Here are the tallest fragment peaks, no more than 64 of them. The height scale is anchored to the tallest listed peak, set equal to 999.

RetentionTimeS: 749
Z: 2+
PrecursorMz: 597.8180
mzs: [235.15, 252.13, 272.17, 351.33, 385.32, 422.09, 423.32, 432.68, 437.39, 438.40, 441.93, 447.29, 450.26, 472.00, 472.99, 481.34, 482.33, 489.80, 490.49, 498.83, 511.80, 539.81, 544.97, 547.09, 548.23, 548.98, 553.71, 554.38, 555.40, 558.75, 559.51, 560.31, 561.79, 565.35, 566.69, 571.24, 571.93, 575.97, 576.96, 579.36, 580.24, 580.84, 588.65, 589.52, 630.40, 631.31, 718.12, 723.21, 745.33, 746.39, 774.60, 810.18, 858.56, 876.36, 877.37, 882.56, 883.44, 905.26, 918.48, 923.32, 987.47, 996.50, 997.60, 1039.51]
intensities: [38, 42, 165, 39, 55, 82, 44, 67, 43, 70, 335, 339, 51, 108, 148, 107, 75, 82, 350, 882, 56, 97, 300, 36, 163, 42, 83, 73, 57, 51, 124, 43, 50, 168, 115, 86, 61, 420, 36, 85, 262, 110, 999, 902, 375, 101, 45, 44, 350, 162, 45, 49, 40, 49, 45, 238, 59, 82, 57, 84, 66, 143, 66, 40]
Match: VVNHDASSIPR (very high)
Mods: none
Mass error: +5.2 ppm
Share of listed intensity explained: 48%
Residues whose order the peaks leave open: P10-R11
Matched peaks: 272.17 -> y2; 385.32 -> y3; 559.51 -> y5; 630.40 -> y6; 745.33 -> y7; 882.56 -> y8; 441.93 -> y8^2+; 996.50 -> y9; 498.83 -> y9^2+; 450.26 -> b4; 565.35 -> b5; 723.21 -> b7; 923.32 -> b9; 489.80 -> y9-H2O^2+; 548.23 -> b5-NH3 or y10^2+; 588.65 -> precursor-H2O^2+; 560.31 -> y5 13C; 631.31 -> y6 13C; 746.39 -> y7 13C; 883.44 -> y8 13C; 997.60 -> y9 13C

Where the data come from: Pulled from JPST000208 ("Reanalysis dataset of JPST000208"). The sample was prepared from Homo sapiens. The sample: material: cultured cells; health: colorectal cancer; mixed cell lines: SW480 (non-metastatic) and SW620 (metastatic). The digesting enzyme was trypsin. Acquisition was done on LTQ Orbitrap Velos. Fragments were measured at unit resolution, so match them within 0.5 m/z.